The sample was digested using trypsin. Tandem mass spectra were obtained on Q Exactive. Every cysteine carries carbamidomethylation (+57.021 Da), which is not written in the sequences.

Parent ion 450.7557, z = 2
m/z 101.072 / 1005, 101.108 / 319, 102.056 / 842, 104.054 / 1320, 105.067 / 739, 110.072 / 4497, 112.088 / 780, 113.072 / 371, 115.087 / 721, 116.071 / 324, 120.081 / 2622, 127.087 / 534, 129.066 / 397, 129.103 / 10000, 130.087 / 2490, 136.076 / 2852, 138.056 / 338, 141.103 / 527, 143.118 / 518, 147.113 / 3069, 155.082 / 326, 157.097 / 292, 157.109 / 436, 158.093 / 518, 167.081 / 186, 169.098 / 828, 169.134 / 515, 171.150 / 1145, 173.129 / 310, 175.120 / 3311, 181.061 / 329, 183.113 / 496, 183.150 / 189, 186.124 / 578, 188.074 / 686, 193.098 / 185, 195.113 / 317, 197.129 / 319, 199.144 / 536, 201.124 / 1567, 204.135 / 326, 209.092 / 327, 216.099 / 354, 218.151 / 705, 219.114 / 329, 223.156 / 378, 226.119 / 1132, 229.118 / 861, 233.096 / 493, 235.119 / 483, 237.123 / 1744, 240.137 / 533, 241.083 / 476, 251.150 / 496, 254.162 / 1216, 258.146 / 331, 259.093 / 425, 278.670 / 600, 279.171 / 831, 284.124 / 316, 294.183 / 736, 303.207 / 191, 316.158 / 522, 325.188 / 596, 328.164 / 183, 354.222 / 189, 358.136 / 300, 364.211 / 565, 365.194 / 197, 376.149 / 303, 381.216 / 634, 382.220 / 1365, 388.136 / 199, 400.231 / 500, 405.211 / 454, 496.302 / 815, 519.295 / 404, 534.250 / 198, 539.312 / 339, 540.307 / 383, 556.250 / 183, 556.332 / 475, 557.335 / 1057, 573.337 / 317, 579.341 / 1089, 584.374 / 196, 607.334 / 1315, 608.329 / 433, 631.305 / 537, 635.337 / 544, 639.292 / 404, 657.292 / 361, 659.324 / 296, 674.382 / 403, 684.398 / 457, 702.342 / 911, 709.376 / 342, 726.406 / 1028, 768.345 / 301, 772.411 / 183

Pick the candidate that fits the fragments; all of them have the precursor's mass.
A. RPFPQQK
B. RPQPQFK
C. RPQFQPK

It is B, RPQPQFK. Ion matches (b and y): 2 for A, 7 for B and 4 for C.

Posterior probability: 99%
Ions assigned:
101.07	imm. Q
101.11	imm. K
112.09	imm. R-NH3
120.08	imm. F
129.10	y1-H2O
130.09	y1-NH3
147.11	y1
240.14	b4++
254.16	b2
294.18	y2
354.22	a3
364.21	b3-H2O
365.19	b3-NH3
382.22	b3
405.21	y3-NH3
519.30	y4
579.34	a5
607.33	b5